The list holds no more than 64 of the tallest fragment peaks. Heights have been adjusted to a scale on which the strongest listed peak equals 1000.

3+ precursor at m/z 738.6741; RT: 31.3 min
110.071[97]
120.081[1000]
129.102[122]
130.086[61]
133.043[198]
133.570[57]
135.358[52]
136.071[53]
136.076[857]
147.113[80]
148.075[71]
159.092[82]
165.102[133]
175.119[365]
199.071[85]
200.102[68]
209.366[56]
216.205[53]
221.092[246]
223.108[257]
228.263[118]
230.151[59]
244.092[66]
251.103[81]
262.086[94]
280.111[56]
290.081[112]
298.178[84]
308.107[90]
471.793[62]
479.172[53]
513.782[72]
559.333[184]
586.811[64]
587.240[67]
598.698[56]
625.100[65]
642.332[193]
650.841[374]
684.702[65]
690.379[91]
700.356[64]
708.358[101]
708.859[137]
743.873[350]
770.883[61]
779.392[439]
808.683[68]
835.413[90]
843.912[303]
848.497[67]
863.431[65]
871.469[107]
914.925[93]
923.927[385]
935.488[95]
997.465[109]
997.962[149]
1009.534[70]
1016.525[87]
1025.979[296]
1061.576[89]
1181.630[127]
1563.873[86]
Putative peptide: YGFC[Carbamidomethyl]EAADQFHTLDEVRR - confident, 99%
Modified residues: carbamidomethylation on C4
Molecular formula: C96H140N28O31S
Explained intensity: 68%
Bonds covered: 11 of 17
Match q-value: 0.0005
Matched peaks:
F immonium	120.081
Y immonium	136.076
y(13)(2+)	779.392
y(15)(2+)	923.927
y(10)(2+)	650.841
y(1)	175.119
y(12)(2+)	743.873
y(14)(2+)	843.912
y(17)(2+)	1025.979
b(2)	221.092
C(cam) immonium	133.043
y(10)-NH3(2+)	642.332
y(4)	559.333
y(16)(2+) M+1	997.962
y(11)(2+) M+1	708.859
C[Carbamidomethyl]E internal	290.081
y(16)(2+)	997.465
y(7)-NH3	871.469
y(11)(2+)	708.358
H immonium	110.071
C[Carbamidomethyl]E-CO internal	262.086
y(15)-H2O(2+)	914.925
FC[Carbamidomethyl] internal	308.107
DQ internal	244.092
y(9)(2+)	586.811
y(13)-NH3(2+)	770.883
FC[Carbamidomethyl]-CO internal	280.111

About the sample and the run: The digest was prepared with trypsin. Instrument of acquisition: Q Exactive.